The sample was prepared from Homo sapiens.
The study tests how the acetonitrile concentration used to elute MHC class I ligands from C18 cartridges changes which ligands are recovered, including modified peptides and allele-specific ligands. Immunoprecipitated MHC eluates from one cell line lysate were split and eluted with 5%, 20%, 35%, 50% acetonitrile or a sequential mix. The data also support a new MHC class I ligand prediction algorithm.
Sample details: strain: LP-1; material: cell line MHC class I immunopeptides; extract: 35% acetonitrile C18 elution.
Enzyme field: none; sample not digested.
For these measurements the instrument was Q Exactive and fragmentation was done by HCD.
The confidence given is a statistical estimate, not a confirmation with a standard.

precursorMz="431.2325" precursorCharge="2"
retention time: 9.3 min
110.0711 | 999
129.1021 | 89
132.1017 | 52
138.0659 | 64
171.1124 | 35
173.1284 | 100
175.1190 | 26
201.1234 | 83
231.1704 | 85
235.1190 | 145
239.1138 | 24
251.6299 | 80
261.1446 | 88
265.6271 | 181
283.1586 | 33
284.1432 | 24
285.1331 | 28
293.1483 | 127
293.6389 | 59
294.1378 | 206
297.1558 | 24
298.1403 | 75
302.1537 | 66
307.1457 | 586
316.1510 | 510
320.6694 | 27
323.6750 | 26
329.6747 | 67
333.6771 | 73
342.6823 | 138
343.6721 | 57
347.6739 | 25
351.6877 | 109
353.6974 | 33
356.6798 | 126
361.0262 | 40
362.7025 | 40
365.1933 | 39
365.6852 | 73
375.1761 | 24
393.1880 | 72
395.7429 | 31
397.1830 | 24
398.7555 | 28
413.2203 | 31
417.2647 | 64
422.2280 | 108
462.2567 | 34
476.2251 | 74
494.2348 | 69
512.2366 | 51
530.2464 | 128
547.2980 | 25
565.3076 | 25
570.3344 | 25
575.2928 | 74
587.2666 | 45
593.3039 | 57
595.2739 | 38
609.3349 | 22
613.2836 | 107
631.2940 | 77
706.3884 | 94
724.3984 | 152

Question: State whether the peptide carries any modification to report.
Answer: None to report.

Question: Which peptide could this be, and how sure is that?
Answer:
1) HPGTHTVL, confident

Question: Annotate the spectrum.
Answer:
m/z 110.0711: immonium H
m/z 307.1457: b6-H2O++
m/z 316.1510: b6++
m/z 265.6271: b5++
m/z 724.3984: y7
m/z 235.1190: b2
m/z 530.2464: b5
m/z 356.6798: b7-H2O++
m/z 422.2280: prec-H2O++
m/z 613.2836: b6-H2O
m/z 173.1284: internal-TV-CO
m/z 706.3884: y7-H2O
m/z 231.1704: y2
m/z 201.1234: internal-TV
m/z 631.2940: b6
m/z 365.6852: b7++
m/z 393.1880: b4
m/z 494.2348: internal-PGTHT
m/z 593.3039: internal-PGTHTV
m/z 132.1017: y1
m/z 512.2366: b5-H2O
m/z 362.7025: y7++
m/z 365.1933: a4
m/z 353.6974: y7-H2O++
m/z 397.1830: internal-GTHT
m/z 239.1138: internal-TH
m/z 375.1761: b4-H2O
m/z 609.3349: y6-H2O